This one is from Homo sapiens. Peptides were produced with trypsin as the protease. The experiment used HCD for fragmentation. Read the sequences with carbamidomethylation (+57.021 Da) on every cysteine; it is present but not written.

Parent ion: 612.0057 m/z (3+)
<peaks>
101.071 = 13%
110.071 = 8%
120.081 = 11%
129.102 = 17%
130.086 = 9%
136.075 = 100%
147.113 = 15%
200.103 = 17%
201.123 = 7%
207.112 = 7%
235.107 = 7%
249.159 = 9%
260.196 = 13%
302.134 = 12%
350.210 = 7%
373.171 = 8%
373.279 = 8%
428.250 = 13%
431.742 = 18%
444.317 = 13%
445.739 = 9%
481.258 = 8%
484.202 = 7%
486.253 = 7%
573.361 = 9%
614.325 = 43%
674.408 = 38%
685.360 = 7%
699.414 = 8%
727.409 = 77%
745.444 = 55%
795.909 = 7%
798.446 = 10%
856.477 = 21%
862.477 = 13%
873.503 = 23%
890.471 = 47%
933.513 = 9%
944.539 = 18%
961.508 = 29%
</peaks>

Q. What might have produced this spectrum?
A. SQRLELYAQATEALLK [99%]

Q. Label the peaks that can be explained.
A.
imm Q	101.071
y1-H2O	129.102
y1-NH3	130.086
imm Y	136.075
y1	147.113
int. AQ	200.103
int. YA-CO	207.112
int. YA	235.107
y2	260.196
int. ATE	302.134
int. ATEA	373.171
y3	373.279
y8-H2O++	428.250
y4	444.317
b7++	445.739
b8++	481.258
y5	573.361
b5	614.325
y6	674.408
a6	699.414
b6	727.409
y7	745.444
y8-NH3	856.477
a7	862.477
y8	873.503
b7	890.471
a8	933.513
y9	944.539
b8	961.508

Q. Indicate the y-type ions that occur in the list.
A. y1, y2, y3, y4, y5, y6, y7, y8 and y9.